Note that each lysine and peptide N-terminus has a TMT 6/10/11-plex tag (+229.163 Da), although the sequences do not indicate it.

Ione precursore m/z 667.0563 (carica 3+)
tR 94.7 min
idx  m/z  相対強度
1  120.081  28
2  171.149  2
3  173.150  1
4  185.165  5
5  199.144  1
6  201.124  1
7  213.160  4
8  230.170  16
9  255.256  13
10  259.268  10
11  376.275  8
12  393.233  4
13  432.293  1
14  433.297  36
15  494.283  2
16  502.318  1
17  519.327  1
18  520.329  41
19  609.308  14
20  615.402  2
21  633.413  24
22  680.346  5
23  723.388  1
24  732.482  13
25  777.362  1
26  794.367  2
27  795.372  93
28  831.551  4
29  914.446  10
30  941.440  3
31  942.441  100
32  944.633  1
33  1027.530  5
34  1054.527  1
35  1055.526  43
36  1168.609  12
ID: YTDADFILVVLSGK, 99%
Modifications: only the fixed ones; Calculated monoisotopic mass: 1998.1443 Da; Precursor mass error: +1.4 ppm; Intensity explained: 93%; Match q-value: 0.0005; Order not fixed by the main ion series: none
What each peak is:
376.275 y1
433.297 y2
520.329 y3
633.413 y4
732.482 y5
831.551 y6
944.633 y7
393.233 b1
494.283 b2
609.308 b3
680.346 b4
795.372 b5
942.441 b6
1055.526 b7
1168.609 b8
502.318 y3-18
615.402 y4-18
777.362 b5-18
914.446 a6
1027.530 a7
171.149 internal VV-28
185.165 internal LV-28
199.144 internal VV
201.124 internal LS
213.160 internal LV
120.081 Imm-F
230.170 whole tag

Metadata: The analysed material came from Lathyrus oleraceus subsp. oleraceus. The digesting enzyme was trypsin. Run on Q Exactive.